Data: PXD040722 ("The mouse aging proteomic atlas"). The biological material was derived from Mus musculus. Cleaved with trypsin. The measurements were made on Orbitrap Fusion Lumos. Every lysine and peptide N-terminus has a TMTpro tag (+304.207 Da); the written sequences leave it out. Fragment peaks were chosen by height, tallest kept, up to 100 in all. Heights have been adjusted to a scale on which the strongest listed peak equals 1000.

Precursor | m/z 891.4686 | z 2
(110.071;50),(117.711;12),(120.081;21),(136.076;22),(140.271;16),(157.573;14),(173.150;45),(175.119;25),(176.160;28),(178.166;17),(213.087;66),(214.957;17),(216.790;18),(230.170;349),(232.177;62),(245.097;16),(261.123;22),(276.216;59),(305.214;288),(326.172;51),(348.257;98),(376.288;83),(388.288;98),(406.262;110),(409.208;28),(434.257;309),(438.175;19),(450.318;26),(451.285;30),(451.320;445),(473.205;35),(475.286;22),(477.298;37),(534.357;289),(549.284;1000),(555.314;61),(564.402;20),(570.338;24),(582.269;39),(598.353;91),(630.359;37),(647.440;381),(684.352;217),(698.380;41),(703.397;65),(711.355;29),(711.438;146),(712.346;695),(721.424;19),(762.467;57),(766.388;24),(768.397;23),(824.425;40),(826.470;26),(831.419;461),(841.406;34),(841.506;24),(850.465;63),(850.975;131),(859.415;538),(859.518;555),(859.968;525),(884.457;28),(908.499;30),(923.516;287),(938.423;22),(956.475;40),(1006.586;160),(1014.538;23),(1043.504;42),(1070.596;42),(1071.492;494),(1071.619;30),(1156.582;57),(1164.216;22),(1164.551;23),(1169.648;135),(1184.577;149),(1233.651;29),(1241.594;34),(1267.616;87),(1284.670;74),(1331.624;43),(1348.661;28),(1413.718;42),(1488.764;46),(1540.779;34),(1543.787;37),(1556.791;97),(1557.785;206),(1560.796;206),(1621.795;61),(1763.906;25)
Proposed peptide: EDYFPDLM[+15.9949]K
Match confidence: 99%
Modifications: oxidation on M8 | Formula: C69[13C]14H126N12[15N]4O24S | Theoretical neutral mass: 1780.9203 Da | Precursor error: +1.3 ppm | Bonds covered: 8 of 8 | From protein: Actin-histidine N-methyltransferase (Setd3, Q91WC0) | Location: 76-84 | Taxon: Mus musculus | Neutral mass: 1780.923 Da
Interpreted peaks: 549.284 b2, 712.346 b3, 859.518 y5-CH4SO, 859.415 b4, 1071.492 b6, 831.419 a4, 451.320 y1, 647.440 y3-CH4SO, 434.257 b1, 534.357 y2-CH4SO, 305.214 tag ion, 923.516 y5, 684.352 a3, 1006.586 y6-CH4SO, 1184.577 b7, 711.438 y3, 1169.648 y7-CH4SO, 406.262 a1, 598.353 y2, 1267.616 b8-CH4SO, 1284.670 y8-CH4SO, 213.087 internal PD, 762.467 y4-CH4SO, 1156.582 a7, 326.172 internal PDL, 1331.624 b8, 1043.504 a6, 1070.596 y6, 956.475 b5, 473.205 internal PDLM[+15.9949], 841.406 b4-H2O, 1233.651 y7, 1348.661 y8, 826.470 y4, 136.076 immonium Y, 120.081 immonium F